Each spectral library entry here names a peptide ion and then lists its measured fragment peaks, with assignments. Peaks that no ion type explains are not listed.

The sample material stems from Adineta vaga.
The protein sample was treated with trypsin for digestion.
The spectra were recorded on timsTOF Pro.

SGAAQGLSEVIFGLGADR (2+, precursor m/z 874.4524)
287.1336 12 b4
415.1936 15 b5
418.2082 26 y4
454.2056 12 b6-18
455.1879 15 b6-17
472.2159 15 b6
531.2890 12 y5
557.3060 15 a7
567.2825 17 b7-18
585.2999 37 b7
588.3118 59 y6
672.3337 16 b8
735.3782 100 y7
783.3633 20 b9-18
801.3789 11 b9
848.4633 62 y8
882.4389 10 b10-18
900.4439 29 b10
947.5302 47 y9
1013.5220 17 b11
1076.5736 34 y10
1163.6034 93 y11
1276.6849 9 y12
1333.7123 30 y13
1443.7625 12 y14-18
1461.7689 28 y14
1514.7863 8 y15-18
1532.8131 10 y15
Reliability: 0.99